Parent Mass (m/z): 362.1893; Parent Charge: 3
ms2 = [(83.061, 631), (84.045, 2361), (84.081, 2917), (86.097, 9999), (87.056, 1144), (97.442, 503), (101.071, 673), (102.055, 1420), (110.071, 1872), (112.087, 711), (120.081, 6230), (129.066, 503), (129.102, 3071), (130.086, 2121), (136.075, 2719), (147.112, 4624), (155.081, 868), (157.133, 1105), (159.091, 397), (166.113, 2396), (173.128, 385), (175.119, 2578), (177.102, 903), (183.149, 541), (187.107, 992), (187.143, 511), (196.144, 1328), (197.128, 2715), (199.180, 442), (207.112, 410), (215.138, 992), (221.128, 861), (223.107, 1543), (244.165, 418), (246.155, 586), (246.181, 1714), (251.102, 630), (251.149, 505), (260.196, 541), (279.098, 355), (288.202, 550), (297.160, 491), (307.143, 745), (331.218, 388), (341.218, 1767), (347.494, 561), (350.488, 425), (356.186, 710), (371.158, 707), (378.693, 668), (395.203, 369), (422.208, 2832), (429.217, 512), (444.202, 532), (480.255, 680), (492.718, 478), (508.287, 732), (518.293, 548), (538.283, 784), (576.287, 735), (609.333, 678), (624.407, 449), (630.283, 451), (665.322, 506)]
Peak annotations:
imm L/I: 86.097
imm F: 120.081
y6 2+: 422.208
imm Y: 136.075
y1: 175.119
y2 2+: 166.113
imm Q-NH3: 84.045
y4-NH3: 576.287
imm R-NH3: 112.087
parent-H2O 3+: 356.186
a1: 101.071
y5 2+: 378.693
y3-NH3: 429.217
y4 2+: 297.160
y2: 331.218
Shortlist:
1. QLSYFDRR	near certain
PTMs: none
Formula: C48H73N15O14
Matched intensity: 41%
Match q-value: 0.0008
Protein: Tight junction protein 1 (Tjp1, P39447)
Species: Mus musculus

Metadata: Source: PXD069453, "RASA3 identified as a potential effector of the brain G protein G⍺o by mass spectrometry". The sample was obtained from Mus musculus. Experimental condition: material: whole brain lysate immunoprecipitate; treatment: anti-Gαo IP, GDP; dose: 100 µM nucleotide; extract: gel plug in-gel tryptic digest. Enzyme: trypsin. Peptides were fragmented with HCD and the spectra were recorded on Q Exactive Plus.